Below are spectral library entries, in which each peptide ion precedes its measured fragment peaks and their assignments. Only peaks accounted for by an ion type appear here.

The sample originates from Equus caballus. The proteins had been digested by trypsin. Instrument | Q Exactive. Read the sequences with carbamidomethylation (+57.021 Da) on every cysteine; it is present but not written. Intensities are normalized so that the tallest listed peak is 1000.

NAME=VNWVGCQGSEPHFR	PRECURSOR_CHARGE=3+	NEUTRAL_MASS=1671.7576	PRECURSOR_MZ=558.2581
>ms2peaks
(101.0713 453) imm Q, (102.0551 251) imm E, (110.0716 596) imm H, (112.0872 147) imm R-NH3, (120.0809 620) imm F, (133.0432 291) imm C(cam), (158.0925 370) y1-NH3, (159.0916 943) imm W, (175.1189 1000) y1, (186.1240 181) a2,
(197.0921 233) b2-NH3, (214.1185 535) b2, (322.1875 144) y2, (400.1978 174) b3, (556.2990 888) y4, (829.3945 629) y7, (940.4308 166) y8-NH3, (957.4520 213) y8, (1174.5072 166) y10, (1175.5057 169) y10 iso1
How sure: 99%

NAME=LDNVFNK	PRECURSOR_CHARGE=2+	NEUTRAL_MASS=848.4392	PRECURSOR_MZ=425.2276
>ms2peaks
(120.0809 606) imm F, (129.1022 1000) y1-H2O, (130.0862 214) y1-NH3, (147.1126 419) y1, (201.1233 405) a2, (229.1179 307) b2, (244.1288 208) y2-NH3, (261.1554 595) y2, (329.1453 271) DNV internal, (343.1606 75) b3,
(361.1871 79) NVF internal, (391.1972 94) y3-NH3, (408.2238 614) y3, (507.2926 120) y4, (621.3343 220) y5, (719.3375 86) y6-NH3, (736.3622 275) y6
How sure: 99%

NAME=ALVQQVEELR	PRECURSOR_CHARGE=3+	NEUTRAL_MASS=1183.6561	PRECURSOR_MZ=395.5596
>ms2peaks
(101.0714 394) imm Q, (102.0553 317) imm E, (112.0872 128) imm R-NH3, (157.1335 1000) a2, (158.0923 335) y1-NH3, (175.1189 928) y1, (185.1283 634) b2, (271.1760 193) y2-NH3, (284.1967 218) b3, (288.2028 837) y2,
(356.1933 131) VQQ internal, (399.2340 93) y3-H2O, (412.2556 127) b4, (417.2449 475) y3, (528.2771 345) y4-H2O, (546.2880 936) y4, (645.3570 249) y5, (756.3876 88) y6-NH3, (773.4147 133) y6
How sure: 99%

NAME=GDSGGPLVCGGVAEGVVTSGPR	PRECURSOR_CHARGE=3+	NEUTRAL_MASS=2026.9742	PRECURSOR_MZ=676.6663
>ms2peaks
(102.0555 177) imm E, (127.0869 92) GP-CO internal, (129.1023 337) GV-CO internal, (133.0432 77) imm C(cam), (155.0815 112) GP internal, (157.0974 98) GV internal, (173.0561 85) b2, (173.0922 93) AE-CO internal, (173.1284 63) VT-CO internal, (175.1188 161) y1,
(183.1491 133) PL-CO internal, (201.0869 160) AE internal, (201.1239 73) VT internal, (211.1440 137) PL internal, (218.0594 109) CG internal, (255.1458 220) y2-NH3, (258.1086 148) AEG internal, (272.1751 254) y2, (275.0805 306) CGG internal, (310.2132 71) PLV internal,
(312.1663 160) y3-NH3, (329.1938 239) y3, (374.1497 122) VCGG internal, (399.1994 76) y4-NH3, (416.2255 424) y4, (517.2728 804) y5, (566.2559 64) b7-H2O, (584.2695 99) b7, (616.3409 1000) y6, (665.3284 68) b8-H2O,
(683.3351 144) b8, (715.4092 180) y7, (772.4302 793) y8, (901.4717 427) y9, (957.4114 105) b11, (972.5092 481) y10, (1056.4790 95) b12, (1185.6219 79) y13, (1345.6550 104) y14
How sure: 99%